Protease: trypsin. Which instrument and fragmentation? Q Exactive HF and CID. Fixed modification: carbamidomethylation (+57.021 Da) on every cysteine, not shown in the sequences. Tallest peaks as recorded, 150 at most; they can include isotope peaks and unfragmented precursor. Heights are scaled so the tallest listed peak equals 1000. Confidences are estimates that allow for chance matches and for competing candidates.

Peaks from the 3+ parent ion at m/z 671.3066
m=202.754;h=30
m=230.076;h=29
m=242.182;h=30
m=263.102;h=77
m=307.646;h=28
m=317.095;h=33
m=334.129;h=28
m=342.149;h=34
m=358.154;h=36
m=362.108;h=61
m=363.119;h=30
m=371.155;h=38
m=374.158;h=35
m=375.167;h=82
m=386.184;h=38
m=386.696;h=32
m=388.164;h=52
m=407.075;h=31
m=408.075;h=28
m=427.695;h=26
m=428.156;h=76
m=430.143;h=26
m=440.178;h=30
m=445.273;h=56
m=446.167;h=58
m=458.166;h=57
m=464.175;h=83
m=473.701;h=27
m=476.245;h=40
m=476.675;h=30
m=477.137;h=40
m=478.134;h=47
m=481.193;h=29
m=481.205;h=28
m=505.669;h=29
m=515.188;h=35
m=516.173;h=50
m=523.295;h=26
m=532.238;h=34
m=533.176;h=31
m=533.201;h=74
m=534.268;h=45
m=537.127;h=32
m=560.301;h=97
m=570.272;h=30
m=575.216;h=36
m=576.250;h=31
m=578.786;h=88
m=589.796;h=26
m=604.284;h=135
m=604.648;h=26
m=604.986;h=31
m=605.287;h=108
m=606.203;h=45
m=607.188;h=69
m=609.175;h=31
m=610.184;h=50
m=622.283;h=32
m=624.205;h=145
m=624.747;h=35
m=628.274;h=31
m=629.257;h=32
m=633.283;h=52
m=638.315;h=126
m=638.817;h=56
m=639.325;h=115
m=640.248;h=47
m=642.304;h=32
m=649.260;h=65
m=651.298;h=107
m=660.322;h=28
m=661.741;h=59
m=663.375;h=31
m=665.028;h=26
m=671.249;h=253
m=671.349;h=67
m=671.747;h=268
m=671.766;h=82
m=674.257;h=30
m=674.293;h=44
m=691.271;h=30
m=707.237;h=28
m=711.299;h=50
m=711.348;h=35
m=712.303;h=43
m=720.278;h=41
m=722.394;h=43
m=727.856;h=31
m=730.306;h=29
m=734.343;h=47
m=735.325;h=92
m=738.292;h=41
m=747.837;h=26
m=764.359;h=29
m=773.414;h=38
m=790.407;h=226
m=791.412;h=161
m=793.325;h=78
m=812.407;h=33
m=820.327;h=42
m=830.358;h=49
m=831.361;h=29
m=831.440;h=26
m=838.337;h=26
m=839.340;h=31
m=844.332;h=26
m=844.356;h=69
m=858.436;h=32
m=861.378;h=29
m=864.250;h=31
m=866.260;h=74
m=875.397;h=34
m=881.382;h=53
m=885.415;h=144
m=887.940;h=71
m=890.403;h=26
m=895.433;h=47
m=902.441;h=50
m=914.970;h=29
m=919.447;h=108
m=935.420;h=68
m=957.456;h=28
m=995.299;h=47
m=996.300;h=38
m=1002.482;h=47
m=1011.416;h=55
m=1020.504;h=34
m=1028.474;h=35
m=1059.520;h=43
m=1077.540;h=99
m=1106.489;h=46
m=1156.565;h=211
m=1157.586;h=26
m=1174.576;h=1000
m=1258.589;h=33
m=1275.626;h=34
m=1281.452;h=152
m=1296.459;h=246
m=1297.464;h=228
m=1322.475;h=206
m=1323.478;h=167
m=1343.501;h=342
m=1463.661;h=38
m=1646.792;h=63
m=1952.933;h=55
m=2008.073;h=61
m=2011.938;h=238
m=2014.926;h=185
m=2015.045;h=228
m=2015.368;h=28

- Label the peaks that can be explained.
  790.407 [y6] | 919.447 [y7] | 1020.504 [y8] | 1077.540 [y9] | 1174.576 [y10] | 1275.626 [y11] | 638.315 [y11²⁺] | 875.397 [y15²⁺] | 622.283 [y16³⁺] | 263.102 [b2] | 464.175 [b4] | 624.205 [b5] | 838.337 [b7] | 1002.482 [y8-H2O] | 1059.520 [y9-H2O] | 1156.565 [y10-H2O] | 578.786 [y10-H2O²⁺] | 1258.589 [y11-NH3] | 446.167 [b4-H2O] | 606.203 [b5-H2O] | 607.188 [b5-NH3] | 720.278 [b6-NH3] | 820.327 [b7-H2O] | 388.164 [internal NCI] | 532.238 [internal PGTEF] | 638.817 [y11²⁺+i] | 791.412 [y6+i]

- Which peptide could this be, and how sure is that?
  FDSNCITPGTEFM[Oxidation]ARLH
Confidence: 99%